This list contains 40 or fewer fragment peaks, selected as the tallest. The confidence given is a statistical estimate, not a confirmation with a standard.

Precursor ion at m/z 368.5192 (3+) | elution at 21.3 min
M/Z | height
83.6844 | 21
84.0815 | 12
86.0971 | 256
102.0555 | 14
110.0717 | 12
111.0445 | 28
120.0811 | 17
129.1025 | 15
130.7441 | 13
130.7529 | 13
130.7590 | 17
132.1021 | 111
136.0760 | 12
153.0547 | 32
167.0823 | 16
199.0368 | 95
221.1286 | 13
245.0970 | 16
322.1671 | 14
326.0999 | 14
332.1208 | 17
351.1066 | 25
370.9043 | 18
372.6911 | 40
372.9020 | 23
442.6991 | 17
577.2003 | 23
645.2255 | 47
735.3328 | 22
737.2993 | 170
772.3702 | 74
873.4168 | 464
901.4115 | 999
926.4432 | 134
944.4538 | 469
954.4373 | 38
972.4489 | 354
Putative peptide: SQRDREEAL
Probability: 90%
PTMs: none
Chemical formula: C43H74N16O18
Calculated monoisotopic mass: 1102.5367 Da
Matched intensity: 76%
Backbone bonds with an ion: 4 of 8
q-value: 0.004
Order not fixed by the main ion series: S1-R5
Annotated peaks: 901.41 = b7 | 944.45 = a8 | 873.42 = a7 | 972.45 = b8 | 86.10 = L/I immonium | 132.10 = y1 | 772.37 = b6 | 954.44 = b8-H2O | 442.70 = b7-NH3++ | 102.06 = E immonium | 322.17 = b5++

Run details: Species: Homo sapiens. Proteogenomic study of the MHC class I immunopeptidome of primary non-small cell lung cancer tumors, using sample-specific RNA-seq databases to identify MHC I-associated peptides and classify them as mutated or unmutated tumor antigens. All runs are tumor samples from individual patients, some injected twice, with no treatment or control groups. These peptides were analyzed without prior protease digestion. The mass spectrometer was orbitrap.